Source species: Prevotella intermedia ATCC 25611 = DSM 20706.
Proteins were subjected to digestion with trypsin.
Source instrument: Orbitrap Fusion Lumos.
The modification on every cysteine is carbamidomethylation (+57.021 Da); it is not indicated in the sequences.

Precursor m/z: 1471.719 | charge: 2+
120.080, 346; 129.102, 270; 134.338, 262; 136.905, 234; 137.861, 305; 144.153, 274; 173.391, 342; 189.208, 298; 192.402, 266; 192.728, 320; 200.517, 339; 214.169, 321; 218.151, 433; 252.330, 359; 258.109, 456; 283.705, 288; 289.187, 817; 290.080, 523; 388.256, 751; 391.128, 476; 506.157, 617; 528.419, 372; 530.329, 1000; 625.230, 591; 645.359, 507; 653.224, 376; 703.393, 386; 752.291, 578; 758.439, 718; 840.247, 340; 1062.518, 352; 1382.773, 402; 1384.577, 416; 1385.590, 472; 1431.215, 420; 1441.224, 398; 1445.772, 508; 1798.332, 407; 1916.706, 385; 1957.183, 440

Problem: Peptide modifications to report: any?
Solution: Yes, record oxidation on M15.

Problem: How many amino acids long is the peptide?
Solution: The peptide is 27 residues long.

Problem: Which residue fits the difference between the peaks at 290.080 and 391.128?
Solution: The observed gap, 101.048, agrees with the residue mass of threonine (T), 101.048.

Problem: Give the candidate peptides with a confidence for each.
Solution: {"CETDFVANGKDFIAM[Oxidation]VQEILDAAVAAK": "near certain, 99%"}

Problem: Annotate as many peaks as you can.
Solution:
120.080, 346 F immonium; 129.102, 270 y1-H2O; 134.338, 262 ?; 136.905, 234 ?; 137.861, 305 ?; 144.153, 274 ?; 173.391, 342 ?; 189.208, 298 ?; 192.402, 266 ?; 192.728, 320 ?; 200.517, 339 ?; 214.169, 321 ?; 218.151, 433 y2; 252.330, 359 ?; 258.109, 456 int(QE); 283.705, 288 ?; 289.187, 817 y3; 290.080, 523 b2; 388.256, 751 y4; 391.128, 476 b3; 506.157, 617 b4; 528.419, 372 ?; 530.329, 1000 y6; 625.230, 591 a5; 645.359, 507 y7; 653.224, 376 b5; 703.393, 386 ?; 752.291, 578 b6; 758.439, 718 y8; 840.247, 340 ?; 1062.518, 352 ?; 1382.773, 402 ?; 1384.577, 416 b12; 1385.590, 472 b12 M+1; 1431.215, 420 ?; 1441.224, 398 ?; 1445.772, 508 y14; 1798.332, 407 ?; 1916.706, 385 ?; 1957.183, 440 ?

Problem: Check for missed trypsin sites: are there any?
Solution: The missed-cleavage count is 1, with no cut after K10.

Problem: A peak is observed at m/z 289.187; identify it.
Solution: The ion observed at m/z 289.187 is y3. It represents the last 3 residues (AAK), charge 1+.

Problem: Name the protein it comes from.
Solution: Elongation factor Ts (tsf, A0AAD1BI84), residues 83 to 109.